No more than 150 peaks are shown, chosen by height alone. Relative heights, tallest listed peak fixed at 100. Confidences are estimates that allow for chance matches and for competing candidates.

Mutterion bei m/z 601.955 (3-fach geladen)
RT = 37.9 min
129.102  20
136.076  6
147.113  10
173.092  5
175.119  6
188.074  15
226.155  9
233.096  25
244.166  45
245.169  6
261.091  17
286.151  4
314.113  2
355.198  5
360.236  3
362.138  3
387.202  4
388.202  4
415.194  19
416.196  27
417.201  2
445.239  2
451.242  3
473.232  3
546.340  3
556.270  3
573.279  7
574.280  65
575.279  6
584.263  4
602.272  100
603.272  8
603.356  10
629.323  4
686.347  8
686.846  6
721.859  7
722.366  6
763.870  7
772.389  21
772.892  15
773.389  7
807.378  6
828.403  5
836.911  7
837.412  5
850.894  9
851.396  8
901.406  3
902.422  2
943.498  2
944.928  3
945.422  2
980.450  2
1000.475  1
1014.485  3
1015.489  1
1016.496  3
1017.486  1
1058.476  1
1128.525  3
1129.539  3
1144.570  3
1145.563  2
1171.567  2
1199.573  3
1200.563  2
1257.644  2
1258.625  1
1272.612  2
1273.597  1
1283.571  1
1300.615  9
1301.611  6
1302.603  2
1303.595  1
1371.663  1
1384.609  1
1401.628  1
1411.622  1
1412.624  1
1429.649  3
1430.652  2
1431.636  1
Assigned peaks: 147.113 -> y1 +K | 244.166 -> y2 +P | 451.242 -> y8 2+ | 1016.496 -> y9 +D | 1144.570 -> y10 +Q | 1257.644 -> y11 +L | 629.323 -> y11 2+ | 686.347 -> y12 2+ +N | 721.859 -> y13 2+ +A | 772.389 -> y14 2+ +T | 836.911 -> y15 2+ +E | 261.091 -> b2 +ME | 362.138 -> b3 +T | 129.102 -> y1-H2O | 226.155 -> y2-H2O | 355.198 -> y3-H2O | 763.870 -> y14-NH3 2+ | 828.403 -> y15-NH3 2+ | 233.096 -> a2 | 245.169 -> y2 isotope | 686.846 -> y12 2+ isotope | 722.366 -> y13 2+ isotope | 772.892 -> y14 2+ isotope | 773.389 -> y14 2+ 2nd isotope | 837.412 -> y15 2+ isotope | 1145.563 -> y10 isotope
Best match: METANLQDDRSGLEPK, 99%
Chemical formula: C73H122N22O29S
Cleavages seen: 10 of 15
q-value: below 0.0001

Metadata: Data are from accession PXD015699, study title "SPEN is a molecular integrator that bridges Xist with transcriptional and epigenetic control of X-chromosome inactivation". Species: Mus musculus. The peptides come from proteins digested with trypsin. For these measurements the instrument was Q Exactive HF-X and fragmentation was done by HCD.